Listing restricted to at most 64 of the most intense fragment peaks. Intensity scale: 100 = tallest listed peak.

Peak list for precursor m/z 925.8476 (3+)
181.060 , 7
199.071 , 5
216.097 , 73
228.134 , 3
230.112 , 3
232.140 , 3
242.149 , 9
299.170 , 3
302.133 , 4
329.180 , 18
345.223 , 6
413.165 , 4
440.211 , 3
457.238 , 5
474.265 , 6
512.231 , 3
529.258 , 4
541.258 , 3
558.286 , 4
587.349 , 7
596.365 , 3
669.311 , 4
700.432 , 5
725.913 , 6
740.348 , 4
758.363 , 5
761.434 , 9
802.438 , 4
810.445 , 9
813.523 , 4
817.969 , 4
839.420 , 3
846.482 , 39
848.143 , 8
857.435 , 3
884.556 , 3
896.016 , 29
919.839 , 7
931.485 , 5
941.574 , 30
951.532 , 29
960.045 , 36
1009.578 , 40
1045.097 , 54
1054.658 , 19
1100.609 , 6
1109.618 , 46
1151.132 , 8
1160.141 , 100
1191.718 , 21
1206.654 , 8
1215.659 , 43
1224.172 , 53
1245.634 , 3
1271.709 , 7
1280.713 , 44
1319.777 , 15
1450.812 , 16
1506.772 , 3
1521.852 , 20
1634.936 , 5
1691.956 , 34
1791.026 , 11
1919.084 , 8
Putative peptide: SQIQTEAVQVGLAMQHLGALLLELGR
How sure: confident
Mods: none | Formula: C121H207N35O37S | Theoretical neutral mass: 2774.5113 Da | Matched intensity: 94% | Backbone bonds with an ion: 23 of 25 | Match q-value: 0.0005 | Measured neutral mass: 2774.521 Da
Peak annotations: 199.071 (b(2)-NH3); 216.097 (b(2)); 228.134 (internal VQ); 230.112 (internal QT); 232.140 (y(2)); 242.149 (internal QI); 299.170 (internal AVQ); 302.133 (internal TEA); 329.180 (b(3)); 345.223 (y(3)); 440.211 (b(4)-NH3); 457.238 (b(4)); 474.265 (y(4)); 541.258 (b(5)-NH3); 558.286 (b(5)); 587.349 (y(5)); 596.365 (y(11)++); 700.432 (y(6)); 725.913 (y(13)++); 740.348 (b(7)-H2O); 758.363 (b(7)); 761.434 (y(14)++); 813.523 (y(7)); 817.969 (y(15)++); 839.420 (b(8)-H2O); 846.482 (y(16)++); 857.435 (b(8)); 884.556 (y(8)); 896.016 (y(17)++); 919.839 (prec-H2O+++); 941.574 (y(9)); 951.532 (y(18)-NH3++); 960.045 (y(18)++); 1009.578 (y(19)++); 1045.097 (y(20)++); 1054.658 (y(10)); 1100.609 (y(21)-H2O++); 1109.618 (y(21)++); 1151.132 (y(22)-H2O++); 1160.141 (y(22)++); 1191.718 (y(11)); 1215.659 (y(23)-NH3++); 1224.172 (y(23)++); 1271.709 (y(24)-H2O++); 1280.713 (y(24)++); 1319.777 (y(12)); 1450.812 (y(13)); 1521.852 (y(14)); 1634.936 (y(15)); 1691.956 (y(16)); 1791.026 (y(17)); 1919.084 (y(18))

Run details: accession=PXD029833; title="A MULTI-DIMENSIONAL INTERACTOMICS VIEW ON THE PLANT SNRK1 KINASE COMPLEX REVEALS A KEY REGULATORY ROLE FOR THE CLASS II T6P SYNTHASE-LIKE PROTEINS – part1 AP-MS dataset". The sample was taken from Arabidopsis thaliana. Proteolysis was carried out with trypsin.